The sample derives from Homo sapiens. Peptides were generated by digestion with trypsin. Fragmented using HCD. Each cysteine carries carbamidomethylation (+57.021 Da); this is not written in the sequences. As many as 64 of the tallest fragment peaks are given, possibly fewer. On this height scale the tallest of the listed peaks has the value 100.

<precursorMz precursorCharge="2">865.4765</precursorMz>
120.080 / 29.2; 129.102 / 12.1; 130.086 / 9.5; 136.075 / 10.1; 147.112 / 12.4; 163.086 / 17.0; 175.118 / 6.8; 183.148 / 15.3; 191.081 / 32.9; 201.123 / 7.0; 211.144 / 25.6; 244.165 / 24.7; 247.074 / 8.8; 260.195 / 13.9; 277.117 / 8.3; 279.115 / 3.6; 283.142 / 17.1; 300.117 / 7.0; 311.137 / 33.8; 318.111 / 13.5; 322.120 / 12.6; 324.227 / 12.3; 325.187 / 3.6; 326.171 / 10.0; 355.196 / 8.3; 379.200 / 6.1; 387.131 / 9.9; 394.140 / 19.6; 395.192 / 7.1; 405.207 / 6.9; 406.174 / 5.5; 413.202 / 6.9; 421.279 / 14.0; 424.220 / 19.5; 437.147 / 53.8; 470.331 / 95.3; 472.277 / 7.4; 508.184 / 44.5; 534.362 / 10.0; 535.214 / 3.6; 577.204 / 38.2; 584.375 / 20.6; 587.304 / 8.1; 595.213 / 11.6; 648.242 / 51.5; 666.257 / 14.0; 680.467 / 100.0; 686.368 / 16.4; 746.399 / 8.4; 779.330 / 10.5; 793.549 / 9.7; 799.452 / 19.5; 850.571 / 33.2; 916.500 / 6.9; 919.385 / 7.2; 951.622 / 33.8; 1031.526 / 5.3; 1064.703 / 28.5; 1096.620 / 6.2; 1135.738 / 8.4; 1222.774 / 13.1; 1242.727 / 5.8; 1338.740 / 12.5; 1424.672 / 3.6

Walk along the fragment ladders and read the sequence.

The precursor ion at m/z 865.4765 carries charge 2+, so its neutral mass is 1728.938 Da.

The y series goes from the C-terminus, and its starting value is water plus a proton (19.018):
y1 147.112: +128.094 = K
y2 260.195: +113.083 = L/I
y4 470.331: +210.136 = a gap that fits L/I + P (order open)
y6 680.467: +210.136 = a gap that fits L/I + P (order open)
y7 793.549: +113.082 = L/I
y8 850.571: +57.022 = G
y9 951.622: +101.051 = T
y10 1064.703: +113.081 = L/I
y11 1135.738: +71.035 = A
y12 1222.774: +87.036 = S
Remaining mass between the last y ion and MH+: 507.17 = an unresolved gap

In the b series, reading runs from the N-terminus and begins at a proton (1.007):
b1 191.081: +190.074 = F with the terminal +43.01
b2 322.120: +131.039 = M
b3 437.147: +115.027 = D
b4 508.184: +71.037 = A
b5 595.213: +87.029 = S
b6 666.257: +71.044 = A
b7 779.330: +113.073 = L/I

So far the sequence reads (carb)-FMDASALTGL[210.136][210.136]LK, with masses in place of the unread parts. L stands for leucine or isoleucine, which have the same mass.

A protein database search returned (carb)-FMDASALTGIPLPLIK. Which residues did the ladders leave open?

The gap of 210.136 is PL, calculated 210.137.
The gap of 210.136 is PL, calculated 210.137.
Peptide mass: 1728.948 Da (calculated).

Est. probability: 0.99
Peaks accounted for:
- 147.112: y1
- 260.195: y2
- 470.331: y4
- 680.467: y6
- 793.549: y7
- 850.571: y8
- 951.622: y9
- 1064.703: y10
- 1135.738: y11
- 1222.774: y12
- 191.081: b1
- 322.120: b2
- 437.147: b3
- 508.184: b4
- 595.213: b5
- 666.257: b6
- 779.330: b7
- 129.102: y1-H2O
- 130.086: y1-NH3
- 577.204: b5-H2O
- 648.242: b6-H2O
- 919.385: b9-H2O
- 163.086: a1
- 183.148: IP-CO internal
- 211.144: IP internal
- 247.074: MD internal
- 318.111: MDA internal
- 324.227: IPL internal
- 421.279: IPLP internal
- 534.362: PLPLI internal
- 120.080: imm. F